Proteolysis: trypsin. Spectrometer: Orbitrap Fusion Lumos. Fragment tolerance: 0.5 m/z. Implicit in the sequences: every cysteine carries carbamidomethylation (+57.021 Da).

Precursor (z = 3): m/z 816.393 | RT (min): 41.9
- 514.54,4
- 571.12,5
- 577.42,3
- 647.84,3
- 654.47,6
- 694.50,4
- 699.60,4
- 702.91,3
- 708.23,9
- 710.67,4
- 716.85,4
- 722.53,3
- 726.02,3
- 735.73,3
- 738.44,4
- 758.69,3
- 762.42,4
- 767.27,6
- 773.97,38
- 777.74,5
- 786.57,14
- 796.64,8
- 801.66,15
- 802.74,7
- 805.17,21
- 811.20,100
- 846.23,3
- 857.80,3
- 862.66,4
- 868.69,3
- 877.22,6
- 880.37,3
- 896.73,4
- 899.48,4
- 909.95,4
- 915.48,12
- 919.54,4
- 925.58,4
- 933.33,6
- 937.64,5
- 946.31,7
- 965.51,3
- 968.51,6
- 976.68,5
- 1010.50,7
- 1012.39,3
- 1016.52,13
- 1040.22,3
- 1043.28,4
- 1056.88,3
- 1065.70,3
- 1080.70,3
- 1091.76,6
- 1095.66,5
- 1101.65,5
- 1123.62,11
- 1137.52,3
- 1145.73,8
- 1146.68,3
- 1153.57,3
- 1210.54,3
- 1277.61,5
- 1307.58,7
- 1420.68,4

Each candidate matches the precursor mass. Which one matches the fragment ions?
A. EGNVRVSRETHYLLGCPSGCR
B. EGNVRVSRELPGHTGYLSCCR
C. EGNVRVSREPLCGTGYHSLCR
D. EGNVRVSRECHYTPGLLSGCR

B: EGNVRVSRELPGHTGYLSCCR. Matched b and y ions per candidate: 7 for A, 21 for B, 9 for C and 9 for D.

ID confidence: 99%
Fragment matches: 915.48 y7, 1016.52 y8, 1153.57 y9, 1210.54 y10, 1307.58 y11, 654.47 y11++, 1420.68 y12, 1123.62 b10-NH3, 786.57 b15-H2O++